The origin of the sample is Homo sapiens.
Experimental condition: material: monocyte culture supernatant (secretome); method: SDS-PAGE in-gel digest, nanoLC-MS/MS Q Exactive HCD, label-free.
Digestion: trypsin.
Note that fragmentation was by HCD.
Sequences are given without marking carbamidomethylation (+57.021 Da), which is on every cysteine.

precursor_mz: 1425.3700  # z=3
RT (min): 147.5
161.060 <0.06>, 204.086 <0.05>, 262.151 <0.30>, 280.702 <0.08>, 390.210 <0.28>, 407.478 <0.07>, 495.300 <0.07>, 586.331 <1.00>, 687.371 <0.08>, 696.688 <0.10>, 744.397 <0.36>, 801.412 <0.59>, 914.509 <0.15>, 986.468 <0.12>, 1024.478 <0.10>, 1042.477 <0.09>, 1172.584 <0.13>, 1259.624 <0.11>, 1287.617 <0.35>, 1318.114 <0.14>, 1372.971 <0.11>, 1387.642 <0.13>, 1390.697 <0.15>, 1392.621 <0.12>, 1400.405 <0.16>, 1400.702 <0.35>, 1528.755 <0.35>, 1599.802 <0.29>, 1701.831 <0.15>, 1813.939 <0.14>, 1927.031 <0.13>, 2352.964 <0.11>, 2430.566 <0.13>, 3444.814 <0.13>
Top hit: QGQIIYNWQGAQSTQDEVAASAILTAQLDEELGGTPVQSR via the M+1 peak - 40%; QGQIIYNWQGAQSTQ[Deamidated]DEVAASAILTAQLDEELGGTPVQSR - 20%; QGQIIYNWQGAQ[Deamidated]STQDEVAASAILTAQLDEELGGTPVQSR - 15%; QGQIIYN[Deamidated]WQGAQSTQDEVAASAILTAQLDEELGGTPVQSR - 5%
Species: Homo sapiens
Measured neutral mass: 4273.088 Da (M+1 peak)
Fragment matches (best match): 262.151 is y2 +SR, 390.210 is y3 +Q, 586.331 is y5 +PV, 687.371 is y6 +T, 744.397 is y7 +G, 801.412 is y8 +G, 914.509 is y9 +L, 1172.584 is y11 +EE, 1287.617 is y12 +D, 1400.702 is y13 +L, 1528.755 is y14 +Q, 1599.802 is y15 +A, 1813.939 is y17 +LT, 1927.031 is y18 +I, 1259.624 is b11, 986.468 is b8-NH3